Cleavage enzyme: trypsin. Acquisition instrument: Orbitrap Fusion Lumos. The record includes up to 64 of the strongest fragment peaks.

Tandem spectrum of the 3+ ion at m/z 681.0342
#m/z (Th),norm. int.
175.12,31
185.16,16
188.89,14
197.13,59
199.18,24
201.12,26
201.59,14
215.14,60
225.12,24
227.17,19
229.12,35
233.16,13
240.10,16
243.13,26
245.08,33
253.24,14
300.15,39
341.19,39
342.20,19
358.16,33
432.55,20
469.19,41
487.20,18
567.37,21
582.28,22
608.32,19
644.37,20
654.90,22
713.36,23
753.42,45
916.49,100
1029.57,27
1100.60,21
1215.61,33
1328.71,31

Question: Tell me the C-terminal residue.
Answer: K = lysine.

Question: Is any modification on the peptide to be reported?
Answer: No, there is none to report.

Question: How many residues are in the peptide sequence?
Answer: Length: 18 residues.

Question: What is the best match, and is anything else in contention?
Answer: ELEDLIIDAIYADIIHGK
Posterior probability: 0.99

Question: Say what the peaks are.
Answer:
y3 341.19
y5 567.37
y7 753.42
y8 916.49
y9 1029.57
y10 1100.60
y11 1215.61
y11^2 608.32
y12 1328.71
b2 243.13
b4 487.20
b6 713.36
b2-H2O 225.12
b4-H2O 469.19
b5-H2O 582.28
a2 215.14
internal LI-CO 199.18
internal DL-CO 201.12
internal LI 227.17
internal DL 229.12
internal ED 245.08
internal IDA 300.15
internal DLI 342.20
internal LED 358.16